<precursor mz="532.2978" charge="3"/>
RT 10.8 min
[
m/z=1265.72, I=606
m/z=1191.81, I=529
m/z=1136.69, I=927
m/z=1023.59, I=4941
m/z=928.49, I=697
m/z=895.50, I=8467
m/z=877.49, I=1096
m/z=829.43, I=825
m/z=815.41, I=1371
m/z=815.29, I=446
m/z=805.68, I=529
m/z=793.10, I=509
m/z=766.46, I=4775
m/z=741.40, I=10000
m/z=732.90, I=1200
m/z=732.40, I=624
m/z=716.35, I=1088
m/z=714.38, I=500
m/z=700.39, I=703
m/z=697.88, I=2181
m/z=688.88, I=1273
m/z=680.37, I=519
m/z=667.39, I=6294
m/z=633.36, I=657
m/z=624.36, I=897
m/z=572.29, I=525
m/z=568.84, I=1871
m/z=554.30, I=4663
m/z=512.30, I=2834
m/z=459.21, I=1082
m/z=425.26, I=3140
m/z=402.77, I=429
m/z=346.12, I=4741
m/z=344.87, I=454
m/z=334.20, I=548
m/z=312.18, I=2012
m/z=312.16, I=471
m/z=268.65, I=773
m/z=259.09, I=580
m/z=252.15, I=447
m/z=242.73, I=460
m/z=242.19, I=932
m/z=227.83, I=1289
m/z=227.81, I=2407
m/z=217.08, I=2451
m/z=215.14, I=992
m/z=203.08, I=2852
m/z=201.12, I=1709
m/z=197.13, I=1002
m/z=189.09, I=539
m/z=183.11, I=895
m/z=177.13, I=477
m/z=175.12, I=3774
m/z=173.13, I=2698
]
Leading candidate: ISEELKEVLELHR
ID confidence: 99%
PTMs: none
Monoisotopic mass: 1593.8726 Da
Backbone bonds with an ion: 12 of 12
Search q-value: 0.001
Observed mass: 1593.872 Da
Assigned peaks: 173.13: a2 | 175.12: y1 | 183.11: b2-H2O | 189.09: internal-SE-CO | 201.12: b2 | 217.08: internal-SE | 242.19: internal-LK | 259.09: internal-EE | 268.65: y4-H2O++ | 312.16: b3-H2O | 312.18: y2 | 334.20: y5++ | 346.12: internal-SEE | 425.26: y3 | 459.21: b4 | 512.30: y8++ | 554.30: y4 | 568.84: y9++ | 572.29: b5 | 624.36: y10-H2O++ | 633.36: y10++ | 667.39: y5 | 688.88: y11-H2O++ | 697.88: y11++ | 700.39: b6 | 732.40: y12-H2O++ | 741.40: y12++ | 766.46: y6 | 829.43: b7 | 877.49: y7-H2O | 895.50: y7 | 928.49: b8 | 1023.59: y8 | 1136.69: y9 | 1265.72: y10

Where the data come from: Sample source (organism): Campylobacter jejuni. Sample conditions: material: bacterial colonies isolated from retail chicken meat; medium: selective agar, microaerobic, 37 °C; extract: whole-cell lysate, in-gel trypsin digest. The digestion used trypsin. Acquisition instrument: Orbitrap Exploris 240.